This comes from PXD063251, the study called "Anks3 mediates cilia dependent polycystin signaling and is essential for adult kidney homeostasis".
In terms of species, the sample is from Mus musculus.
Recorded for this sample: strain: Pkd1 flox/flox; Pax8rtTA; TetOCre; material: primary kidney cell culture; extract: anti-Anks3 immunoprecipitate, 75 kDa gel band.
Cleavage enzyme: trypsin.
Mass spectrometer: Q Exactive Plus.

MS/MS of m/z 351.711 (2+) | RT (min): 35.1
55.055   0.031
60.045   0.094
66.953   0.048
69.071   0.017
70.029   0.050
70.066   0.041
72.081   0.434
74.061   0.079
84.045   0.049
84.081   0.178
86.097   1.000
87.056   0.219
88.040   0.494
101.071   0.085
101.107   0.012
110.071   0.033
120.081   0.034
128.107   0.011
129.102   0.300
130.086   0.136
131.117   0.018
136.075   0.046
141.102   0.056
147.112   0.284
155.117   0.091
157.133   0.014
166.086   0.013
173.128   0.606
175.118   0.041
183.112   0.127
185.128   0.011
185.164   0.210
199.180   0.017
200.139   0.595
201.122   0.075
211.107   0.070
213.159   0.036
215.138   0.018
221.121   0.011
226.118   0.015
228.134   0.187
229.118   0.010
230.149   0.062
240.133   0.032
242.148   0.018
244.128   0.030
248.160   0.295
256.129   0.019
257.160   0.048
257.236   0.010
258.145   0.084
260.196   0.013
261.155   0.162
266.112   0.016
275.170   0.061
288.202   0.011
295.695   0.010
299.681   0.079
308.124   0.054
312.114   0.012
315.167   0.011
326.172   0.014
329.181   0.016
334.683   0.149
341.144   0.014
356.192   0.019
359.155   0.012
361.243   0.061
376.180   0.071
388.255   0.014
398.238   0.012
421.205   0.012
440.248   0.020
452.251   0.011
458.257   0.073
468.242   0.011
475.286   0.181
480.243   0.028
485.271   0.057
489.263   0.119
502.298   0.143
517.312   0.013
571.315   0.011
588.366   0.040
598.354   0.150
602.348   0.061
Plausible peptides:
#1 SIGALNK - tentative, 50%
#2 TVAGVQK - doubtful, 15%
Peak labels (first sequence): y1 (147.112); y2 (261.155); y5 (502.298); b2 (201.122); b3 (258.145); b4 (329.181); y1-H2O (129.102); y1-NH3 (130.086); y2-NH3 (244.128); y5-NH3 (485.271); y6-NH3 (598.354); y6-NH3++ (299.681); b2-H2O (183.112); b3-H2O (240.133); a1 (60.045); a2 (173.128); a3 (230.149); IGA internal (242.148); GALN internal (356.192); imm(K-NH3) (84.081); imm(L/I) (86.097); imm(N) (87.056); imm(K) (101.107)